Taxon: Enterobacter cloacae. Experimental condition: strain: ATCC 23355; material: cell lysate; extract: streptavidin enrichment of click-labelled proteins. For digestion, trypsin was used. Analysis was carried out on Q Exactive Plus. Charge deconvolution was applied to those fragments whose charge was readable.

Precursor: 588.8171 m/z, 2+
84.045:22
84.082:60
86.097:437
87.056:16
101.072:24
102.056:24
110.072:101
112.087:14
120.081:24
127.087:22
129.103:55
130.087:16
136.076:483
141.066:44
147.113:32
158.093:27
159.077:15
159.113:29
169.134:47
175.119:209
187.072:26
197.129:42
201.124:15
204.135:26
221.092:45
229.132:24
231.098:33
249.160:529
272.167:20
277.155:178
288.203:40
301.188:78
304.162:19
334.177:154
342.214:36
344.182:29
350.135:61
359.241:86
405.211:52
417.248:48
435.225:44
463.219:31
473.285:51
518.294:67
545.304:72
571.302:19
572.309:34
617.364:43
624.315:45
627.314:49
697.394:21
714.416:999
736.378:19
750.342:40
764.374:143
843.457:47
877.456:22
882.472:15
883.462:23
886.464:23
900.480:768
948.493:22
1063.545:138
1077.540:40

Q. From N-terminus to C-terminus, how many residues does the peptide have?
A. Residues: 10.

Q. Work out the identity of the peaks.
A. y1 = 175.119; y2 = 304.162; y3 = 405.211; y4 = 518.294; y5 = 617.364; y6 = 714.416; y7 = 843.457; y8 = 900.480; y9 = 1063.545; b2 = 277.155; b3 = 334.177; b4 = 463.219; y1-NH3 = 158.093; y6-NH3 = 697.394; y8-H2O = 882.472; y8-NH3 = 883.462; a2 = 249.160; a4 = 435.225; internal GE-CO = 159.077; internal PV-CO = 169.134; internal GE = 187.072; internal PV = 197.129; internal YG = 221.092; internal TE = 231.098; internal ITE = 344.182; internal YGE = 350.135; immonium E-H2O = 84.045; immonium L/I = 86.097; immonium E = 102.056; immonium R-NH3 = 112.087; immonium Y = 136.076

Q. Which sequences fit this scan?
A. LYGEPVITER (prob. 0.99)

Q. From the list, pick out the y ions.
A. y1, y2, y3, y4, y5, y6, y7, y8 and y9.

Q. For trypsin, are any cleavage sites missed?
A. No missed cleavages.

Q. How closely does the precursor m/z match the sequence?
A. The computed m/z is 588.8166; the error is therefore +0.9 ppm.